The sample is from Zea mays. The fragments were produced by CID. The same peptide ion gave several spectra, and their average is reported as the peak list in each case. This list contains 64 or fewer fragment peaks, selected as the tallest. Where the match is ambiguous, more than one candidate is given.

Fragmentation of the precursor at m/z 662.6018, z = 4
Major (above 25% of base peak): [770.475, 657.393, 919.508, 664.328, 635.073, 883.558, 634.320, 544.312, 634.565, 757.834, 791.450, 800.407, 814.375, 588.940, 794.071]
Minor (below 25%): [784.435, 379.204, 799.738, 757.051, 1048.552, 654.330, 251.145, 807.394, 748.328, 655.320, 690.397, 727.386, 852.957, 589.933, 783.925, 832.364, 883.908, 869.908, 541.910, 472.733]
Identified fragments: 544.312: y4, 657.393: y5 +L, 770.475: y6 +L, 883.558: y7 +L, 727.386: y12^2+, 783.925: y13^2+ +L, 757.051: y19^3+, 799.738: y20^3+ +Q, 634.320: y21^4+ +H, 251.145: b2 +IH, 379.204: b3 +Q, 807.394: b7, 472.733: b8^2+ +H, 814.375: b14^2+, 588.940: b15^3+ +H, 664.328: b17^3+ +LL, 634.565: y21^4+ M+1, 784.435: y13^2+ M+1
Proposed peptides:
1. IHQVEAEHHLNFDGHLLLQQIR - 0.99
Calculated mass: 2646.3779 Da; Bonds covered: 12 of 21; Stretches of unproven order: V4-E7, N11-G14, Q19-R22